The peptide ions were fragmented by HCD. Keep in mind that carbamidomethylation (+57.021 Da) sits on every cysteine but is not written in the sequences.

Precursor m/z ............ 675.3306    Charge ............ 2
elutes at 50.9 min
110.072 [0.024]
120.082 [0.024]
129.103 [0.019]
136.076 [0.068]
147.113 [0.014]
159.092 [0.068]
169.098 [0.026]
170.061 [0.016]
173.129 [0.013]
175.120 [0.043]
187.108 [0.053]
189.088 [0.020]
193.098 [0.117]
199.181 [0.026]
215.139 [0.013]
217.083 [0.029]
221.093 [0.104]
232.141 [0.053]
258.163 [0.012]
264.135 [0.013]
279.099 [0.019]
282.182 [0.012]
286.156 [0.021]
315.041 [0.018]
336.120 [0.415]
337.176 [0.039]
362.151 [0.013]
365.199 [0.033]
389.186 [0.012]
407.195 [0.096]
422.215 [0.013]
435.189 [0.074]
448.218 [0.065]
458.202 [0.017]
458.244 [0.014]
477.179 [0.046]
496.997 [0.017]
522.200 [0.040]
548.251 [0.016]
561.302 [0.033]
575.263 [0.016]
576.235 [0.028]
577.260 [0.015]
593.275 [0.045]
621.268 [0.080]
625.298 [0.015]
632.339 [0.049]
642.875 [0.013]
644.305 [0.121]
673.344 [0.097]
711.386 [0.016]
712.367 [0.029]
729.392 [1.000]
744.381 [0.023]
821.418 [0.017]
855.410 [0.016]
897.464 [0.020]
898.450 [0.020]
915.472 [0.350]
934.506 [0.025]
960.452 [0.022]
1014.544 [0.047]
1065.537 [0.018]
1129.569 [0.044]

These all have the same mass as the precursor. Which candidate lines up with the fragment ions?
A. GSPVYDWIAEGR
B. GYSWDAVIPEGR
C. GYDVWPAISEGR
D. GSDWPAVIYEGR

C fits best.

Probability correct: 99%
Fragment annotation:
- 136.08: Y immonium
- 159.09: W immonium
- 169.10: internal PA
- 175.12: y1
- 189.09: internal SE-CO
- 193.10: a2
- 217.08: internal SE
- 221.09: b2
- 232.14: y2
- 258.16: internal VW-CO
- 279.10: internal YD
- 282.18: internal PAI
- 286.16: internal VW
- 336.12: b3
- 365.20: y7++
- 407.20: a4
- 435.19: b4
- 448.22: y4
- 458.24: y8++
- 561.30: y5
- 593.28: a5
- 621.27: b5
- 632.34: y6
- 711.39: y7-H2O
- 712.37: y7-NH3
- 729.39: y7
- 897.46: y8-H2O
- 898.45: y8-NH3
- 915.47: y8
- 1014.54: y9
- 1129.57: y10